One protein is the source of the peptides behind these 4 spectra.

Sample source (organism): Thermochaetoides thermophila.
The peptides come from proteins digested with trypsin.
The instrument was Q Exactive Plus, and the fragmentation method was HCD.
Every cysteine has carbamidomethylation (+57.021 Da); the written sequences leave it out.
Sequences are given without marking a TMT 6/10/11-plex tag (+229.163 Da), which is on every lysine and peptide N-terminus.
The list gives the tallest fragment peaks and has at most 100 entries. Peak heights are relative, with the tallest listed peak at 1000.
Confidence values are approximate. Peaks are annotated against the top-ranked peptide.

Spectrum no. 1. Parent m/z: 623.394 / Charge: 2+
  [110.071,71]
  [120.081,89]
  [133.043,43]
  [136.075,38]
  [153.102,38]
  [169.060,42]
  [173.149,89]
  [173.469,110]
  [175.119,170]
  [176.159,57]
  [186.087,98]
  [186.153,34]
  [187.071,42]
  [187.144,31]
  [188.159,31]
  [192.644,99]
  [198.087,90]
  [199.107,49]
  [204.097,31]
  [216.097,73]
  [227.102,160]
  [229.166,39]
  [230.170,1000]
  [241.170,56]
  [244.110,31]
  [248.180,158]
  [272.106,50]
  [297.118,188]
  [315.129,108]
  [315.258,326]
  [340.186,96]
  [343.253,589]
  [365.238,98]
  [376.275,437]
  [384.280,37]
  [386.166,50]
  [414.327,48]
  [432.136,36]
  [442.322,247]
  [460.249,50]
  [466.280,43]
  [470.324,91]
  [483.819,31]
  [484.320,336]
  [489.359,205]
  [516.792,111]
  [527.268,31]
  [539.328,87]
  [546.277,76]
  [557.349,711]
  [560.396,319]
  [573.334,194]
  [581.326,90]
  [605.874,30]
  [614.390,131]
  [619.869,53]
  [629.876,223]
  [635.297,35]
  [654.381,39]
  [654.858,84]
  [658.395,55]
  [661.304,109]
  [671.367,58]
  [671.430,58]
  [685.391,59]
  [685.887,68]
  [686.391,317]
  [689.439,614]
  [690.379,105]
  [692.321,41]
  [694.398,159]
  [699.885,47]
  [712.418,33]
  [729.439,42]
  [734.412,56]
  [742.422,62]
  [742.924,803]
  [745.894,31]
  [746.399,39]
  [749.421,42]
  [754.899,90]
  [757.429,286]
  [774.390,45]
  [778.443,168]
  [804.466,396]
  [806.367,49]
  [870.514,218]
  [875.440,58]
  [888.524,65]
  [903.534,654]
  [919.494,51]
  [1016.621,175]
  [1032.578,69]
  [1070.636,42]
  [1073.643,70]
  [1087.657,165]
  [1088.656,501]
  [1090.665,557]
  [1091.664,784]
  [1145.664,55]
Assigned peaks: y1 +K (376.275), y2 +L (489.359), y3 +A (560.396), y4 +E (689.439), y5 +D (804.466), y6 +V (903.534), b1 +I (343.253), b2 +V (442.322), b3 +D (557.349), b4 +E (686.391), b5 +A (757.429), b6 +L (870.514), y4-H2O (671.430), a1 (315.258), a2 (414.327), a4 (658.395), prec-H2O²⁺ (614.390), tag ion (230.170)
Call: IVDEALK
Match probability: 0.99

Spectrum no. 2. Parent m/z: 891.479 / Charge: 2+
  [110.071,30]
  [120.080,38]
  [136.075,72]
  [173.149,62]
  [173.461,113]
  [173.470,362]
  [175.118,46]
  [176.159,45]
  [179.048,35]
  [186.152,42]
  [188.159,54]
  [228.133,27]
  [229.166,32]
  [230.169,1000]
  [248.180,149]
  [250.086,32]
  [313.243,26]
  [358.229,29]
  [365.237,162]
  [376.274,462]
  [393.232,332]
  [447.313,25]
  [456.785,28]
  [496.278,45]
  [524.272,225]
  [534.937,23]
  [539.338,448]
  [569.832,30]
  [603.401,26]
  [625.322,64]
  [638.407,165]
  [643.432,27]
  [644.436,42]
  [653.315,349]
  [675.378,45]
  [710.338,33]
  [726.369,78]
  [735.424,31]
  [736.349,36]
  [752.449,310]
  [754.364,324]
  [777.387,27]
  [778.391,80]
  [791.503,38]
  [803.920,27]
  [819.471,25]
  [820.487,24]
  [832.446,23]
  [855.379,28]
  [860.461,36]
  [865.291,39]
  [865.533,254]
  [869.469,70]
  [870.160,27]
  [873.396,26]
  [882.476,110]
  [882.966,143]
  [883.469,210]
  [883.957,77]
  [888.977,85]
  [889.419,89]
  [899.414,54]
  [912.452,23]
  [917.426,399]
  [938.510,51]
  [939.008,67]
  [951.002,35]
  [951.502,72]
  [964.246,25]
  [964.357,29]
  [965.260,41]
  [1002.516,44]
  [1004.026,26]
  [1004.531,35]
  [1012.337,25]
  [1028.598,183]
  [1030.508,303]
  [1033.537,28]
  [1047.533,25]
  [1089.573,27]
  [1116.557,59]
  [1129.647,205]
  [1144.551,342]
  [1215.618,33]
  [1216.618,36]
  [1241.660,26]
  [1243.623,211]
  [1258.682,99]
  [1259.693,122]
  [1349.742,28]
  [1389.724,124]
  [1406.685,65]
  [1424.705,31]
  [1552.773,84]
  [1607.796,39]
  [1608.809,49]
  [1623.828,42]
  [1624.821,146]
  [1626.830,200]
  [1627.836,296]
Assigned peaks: y1 +K (376.274), y2 +Y (539.338), y3 +V (638.407), y4 +N (752.449), y5 +L (865.533), y6 +Y (1028.598), y7 +T (1129.647), y8 +E (1258.682), y9 +M (1389.724), b1 +Y (393.232), b2 +M (524.272), b3 +E (653.315), b4 +T (754.364), b5 +Y (917.426), b6 +L (1030.508), b7 +N (1144.551), b8 +V (1243.623), b9 +Y (1406.685), y4-NH3 (735.424), y8-NH3 (1241.660), b4-H2O (736.349), b5-H2O (899.414), a1 (365.237), a2 (496.278), a3 (625.322), a4 (726.369), a6 (1002.516), a7 (1116.557), a8 (1215.618), prec-H2O²⁺ (882.476), prec-NH3²⁺ (882.966), int LN (228.133), immonium Y (136.075), tag ion (230.169), prec-NH3²⁺ M+1 (883.469), a8 M+1 (1216.618), y8 M+1 (1259.693)
Call: YMETYLNVYK
Match probability: 0.99

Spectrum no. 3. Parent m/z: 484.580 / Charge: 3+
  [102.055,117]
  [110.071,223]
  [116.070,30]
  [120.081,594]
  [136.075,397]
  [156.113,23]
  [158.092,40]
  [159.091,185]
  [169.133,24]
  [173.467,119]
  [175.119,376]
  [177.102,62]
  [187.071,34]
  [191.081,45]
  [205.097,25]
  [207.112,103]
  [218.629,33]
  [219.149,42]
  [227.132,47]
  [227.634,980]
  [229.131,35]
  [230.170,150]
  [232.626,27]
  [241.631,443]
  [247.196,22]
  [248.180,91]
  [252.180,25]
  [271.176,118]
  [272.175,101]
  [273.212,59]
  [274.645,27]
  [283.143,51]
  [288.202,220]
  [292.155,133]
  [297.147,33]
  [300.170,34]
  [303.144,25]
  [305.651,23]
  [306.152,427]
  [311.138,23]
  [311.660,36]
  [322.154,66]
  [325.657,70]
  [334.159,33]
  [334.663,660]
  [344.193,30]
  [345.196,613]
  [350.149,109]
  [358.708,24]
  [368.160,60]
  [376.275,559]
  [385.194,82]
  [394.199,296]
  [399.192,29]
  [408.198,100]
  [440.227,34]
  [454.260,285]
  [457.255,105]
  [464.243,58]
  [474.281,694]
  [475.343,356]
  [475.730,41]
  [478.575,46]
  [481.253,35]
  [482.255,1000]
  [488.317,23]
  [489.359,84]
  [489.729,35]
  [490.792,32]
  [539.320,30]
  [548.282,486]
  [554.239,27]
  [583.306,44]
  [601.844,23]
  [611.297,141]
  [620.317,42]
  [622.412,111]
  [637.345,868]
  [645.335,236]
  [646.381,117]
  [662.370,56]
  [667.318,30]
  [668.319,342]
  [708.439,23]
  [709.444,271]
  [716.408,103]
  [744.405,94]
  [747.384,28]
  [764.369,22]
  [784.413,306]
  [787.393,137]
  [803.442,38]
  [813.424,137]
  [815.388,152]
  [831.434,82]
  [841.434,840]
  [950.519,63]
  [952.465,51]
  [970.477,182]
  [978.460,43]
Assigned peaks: y1 +R (175.119), y2 +I (288.202), y3 +W (474.281), y4 +Y (637.345), y5 +F (784.413), y6 +G (841.434), y7 +E (970.477), b1 +D (345.196), b2 +H (482.255), b2²⁺ (241.631), b3 +E (611.297), b3²⁺ (306.152), b4 +G (668.319), b4²⁺ (334.663), b5 +F (815.388), b5²⁺ (408.198), b6²⁺ +Y (489.729), y1-NH3 (158.092), y2-NH3 (271.176), y3-NH3 (457.255), y3-NH3²⁺ (229.131), y4-NH3 (620.317), y7-H2O (952.465), b2-H2O (464.243), b2-H2O²⁺ (232.626), b3-H2O²⁺ (297.147), b4-H2O²⁺ (325.657), b5-H2O²⁺ (399.192), a2 (454.260), a3 (583.306), a5 (787.393), prec-H2O³⁺ (478.575), int GF-CO (177.102), int EG (187.071), int GF (205.097), int WI-CO (272.175), int FY-CO (283.143), int WI (300.170), int FY (311.138), int YW-CO (322.154), int YW (350.149), int GFY (368.160), int GFYW (554.239), immonium E (102.055), immonium H (110.071), immonium F (120.081), immonium Y (136.075), immonium W (159.091), tag ion (230.170)
Call: DHEGFYWIR
Match probability: 0.99

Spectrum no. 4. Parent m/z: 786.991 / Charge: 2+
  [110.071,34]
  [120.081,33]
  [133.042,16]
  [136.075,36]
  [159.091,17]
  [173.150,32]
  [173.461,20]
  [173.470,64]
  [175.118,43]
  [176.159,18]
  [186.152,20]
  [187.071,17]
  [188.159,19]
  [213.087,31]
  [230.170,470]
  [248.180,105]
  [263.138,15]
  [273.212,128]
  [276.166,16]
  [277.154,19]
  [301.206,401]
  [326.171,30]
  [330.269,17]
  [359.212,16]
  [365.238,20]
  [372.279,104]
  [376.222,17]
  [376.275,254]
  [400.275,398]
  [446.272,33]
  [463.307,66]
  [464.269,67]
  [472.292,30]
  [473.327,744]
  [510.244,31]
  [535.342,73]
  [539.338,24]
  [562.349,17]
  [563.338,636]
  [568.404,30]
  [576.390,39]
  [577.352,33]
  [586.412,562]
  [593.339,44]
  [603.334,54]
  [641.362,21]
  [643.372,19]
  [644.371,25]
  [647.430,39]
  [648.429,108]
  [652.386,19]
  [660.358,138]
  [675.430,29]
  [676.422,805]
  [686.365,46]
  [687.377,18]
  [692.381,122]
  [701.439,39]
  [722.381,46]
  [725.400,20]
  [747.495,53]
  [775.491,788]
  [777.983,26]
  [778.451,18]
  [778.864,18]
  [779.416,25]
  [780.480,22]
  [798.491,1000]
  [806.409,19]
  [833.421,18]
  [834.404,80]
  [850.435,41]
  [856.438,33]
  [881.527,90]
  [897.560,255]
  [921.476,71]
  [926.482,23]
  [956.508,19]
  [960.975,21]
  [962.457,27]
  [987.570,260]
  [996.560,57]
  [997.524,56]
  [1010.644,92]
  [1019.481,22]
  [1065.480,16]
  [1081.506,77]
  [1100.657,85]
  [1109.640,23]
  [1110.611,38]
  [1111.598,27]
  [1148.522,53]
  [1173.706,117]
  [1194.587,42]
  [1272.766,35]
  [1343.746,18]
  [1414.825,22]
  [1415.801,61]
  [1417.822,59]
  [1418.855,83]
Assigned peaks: y1 +K (376.275), y2 +P (473.327), y3 +L (586.412), y4 +D (701.439), y5 +P (798.491), y6 +V (897.560), y7 +I (1010.644), y8 +Y (1173.706), y9 +V (1272.766), b1 +A (301.206), b2 +V (400.275), b3 +Y (563.338), b4 +I (676.422), b5 +V (775.491), b7 +PD (987.570), b8 +L (1100.657), y3-H2O (568.404), y5-H2O (780.480), a1 (273.212), a2 (372.279), a3 (535.342), a4 (648.429), a5 (747.495), prec-H2O²⁺ (777.983), int PD (213.087), int VY (263.138), int YI (277.154), int PDL (326.171), int VYI (376.222), immonium Y (136.075), tag ion (230.170)
Call: AVYIVPDLPK
Match probability: 0.99
Likely co-fragmented peptide: AYIDSFALSK (2+), giving y2 (463.307), b2 (464.269), y3 (576.390), b3 (577.352), y4 (647.430), b4 (692.381), b5 (779.416), y6 (881.527), b6 (926.482), y7 (996.560), b7 (997.524), y8 (1109.640)

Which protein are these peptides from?
Acetyl-coenzyme A synthetase (CTHT_0004420, G0RZW2, Chaetomium thermophilum).

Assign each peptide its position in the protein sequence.
IVDEALK (584-590), YMETYLNVYK (867-876), DHEGFYWIR (888-896), AVYIVPDLPK (978-987).

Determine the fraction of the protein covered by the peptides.
Sequence coverage: 36/1034 residues, 3%.